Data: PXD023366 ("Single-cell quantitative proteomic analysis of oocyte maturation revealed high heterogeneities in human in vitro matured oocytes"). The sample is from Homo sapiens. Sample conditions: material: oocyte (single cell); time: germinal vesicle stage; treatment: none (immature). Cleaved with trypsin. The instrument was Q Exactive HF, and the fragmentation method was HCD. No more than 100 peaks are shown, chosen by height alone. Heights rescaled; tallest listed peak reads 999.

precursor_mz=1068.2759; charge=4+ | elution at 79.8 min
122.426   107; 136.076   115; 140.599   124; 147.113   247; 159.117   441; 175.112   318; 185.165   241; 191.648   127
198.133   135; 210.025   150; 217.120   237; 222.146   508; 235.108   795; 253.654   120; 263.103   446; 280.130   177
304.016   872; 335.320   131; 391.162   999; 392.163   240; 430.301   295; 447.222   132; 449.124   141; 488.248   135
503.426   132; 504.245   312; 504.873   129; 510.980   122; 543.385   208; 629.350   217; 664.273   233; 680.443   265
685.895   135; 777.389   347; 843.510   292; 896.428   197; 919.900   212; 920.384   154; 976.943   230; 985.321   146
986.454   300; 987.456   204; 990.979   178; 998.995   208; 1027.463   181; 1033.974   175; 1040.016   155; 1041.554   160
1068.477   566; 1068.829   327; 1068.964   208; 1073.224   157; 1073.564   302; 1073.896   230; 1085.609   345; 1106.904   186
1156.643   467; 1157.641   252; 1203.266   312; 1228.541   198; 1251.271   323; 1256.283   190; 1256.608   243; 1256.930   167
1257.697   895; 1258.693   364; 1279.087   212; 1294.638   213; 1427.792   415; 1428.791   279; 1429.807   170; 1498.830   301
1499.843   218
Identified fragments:
- 391.162: b3
- 1257.697: y11
- 235.108: a2
- 1156.643: y10
- 263.103: b2
- 1427.792: y13
- 1258.693: y11 iso1
- 1085.609: y9
- 504.245: b4
- 1073.564: y30+++ iso1
- 1498.830: y14
- 430.301: y4
- 843.510: y7
- 1428.791: y13 iso1
- 680.443: y6
- 1157.641: y10 iso1
- 147.113: y1
- 1256.608: y34+++ iso1
- 392.163: b3 iso1
- 664.273: b5
- 1073.896: y30+++ iso2
- 1499.843: y14 iso1
- 629.350: y11++
- 543.385: y5
- 1256.283: y34+++
- 1106.904: y31+++
- 1033.974: b17-H2O++
- 1429.807: y13 iso2
- 1073.224: y30+++
- 449.124: int C[Carbamidomethyl]C[Carbamidomethyl]Q
- 685.895: y12++
- 447.222: int FLAD
- 136.076: immonium Y
Proposed peptide: DFQLC[Carbamidomethyl]C[Carbamidomethyl]QTPTDLHAHFLADALTSEAGLTANQYHLGLLK
P(correct): 0.90
Modified residues: carbamidomethylation on C5 and carbamidomethylation on C6
Calculated monoisotopic mass: 4269.0623 Da
Matched intensity: 52%
Backbone bonds with an ion: 17 of 37
Protein: NACHT, LRR and PYD domains-containing protein 11 (NLRP11, P59045)
Protein's organism: Homo sapiens
Measured neutral mass: 4269.074 Da
Order not shown by the fragments: D1-F2, C6-Q7, P9-E24, N30-Q31, G35-L37